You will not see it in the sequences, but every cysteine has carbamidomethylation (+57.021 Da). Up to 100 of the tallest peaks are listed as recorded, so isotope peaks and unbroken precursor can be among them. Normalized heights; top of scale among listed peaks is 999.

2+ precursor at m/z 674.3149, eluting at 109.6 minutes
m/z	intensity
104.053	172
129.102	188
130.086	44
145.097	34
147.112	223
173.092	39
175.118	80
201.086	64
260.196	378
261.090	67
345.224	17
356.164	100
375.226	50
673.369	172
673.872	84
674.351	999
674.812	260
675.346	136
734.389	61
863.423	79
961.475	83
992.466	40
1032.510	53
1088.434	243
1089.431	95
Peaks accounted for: [(104.05, "immonium M"), (129.10, "y1-H2O+"), (130.09, "y1-NH3+"), (147.11, "y1+"), (260.20, "y2+"), (261.09, "int(ME)"), (356.16, "b3+"), (375.23, "y3+"), (734.39, "y6+"), (863.42, "y7+"), (992.47, "y8+"), (1088.43, "b9+"), (1089.43, "b9+ M+1")]
Best candidate: [Gln->pyro-Glu]-QLMEECAKDIK
Match probability: 0.99
Calculated monoisotopic mass: 1346.6210 Da | Precursor mass error: -4.3 ppm | Backbone bonds with an ion: 6 of 10 | Protein match: Glutarate-semialdehyde dehydrogenase (davD, Q88RC0) | Protein positions: 240-250 | Protein's organism: Pseudomonas putida

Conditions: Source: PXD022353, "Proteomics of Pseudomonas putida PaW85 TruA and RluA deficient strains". Material from Pseudomonas putida KT2440 was analysed. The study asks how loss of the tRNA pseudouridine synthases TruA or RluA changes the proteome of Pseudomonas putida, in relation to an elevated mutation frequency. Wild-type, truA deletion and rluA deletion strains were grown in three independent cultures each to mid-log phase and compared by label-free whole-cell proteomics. Sample conditions: strain: PaW85 (KT2440 isogenic); material: whole cells; genotype: rluA deletion; medium: M9 glucose + casamino acids; time: mid-log phase. Digest: trypsin. The spectra were recorded on LTQ Orbitrap XL.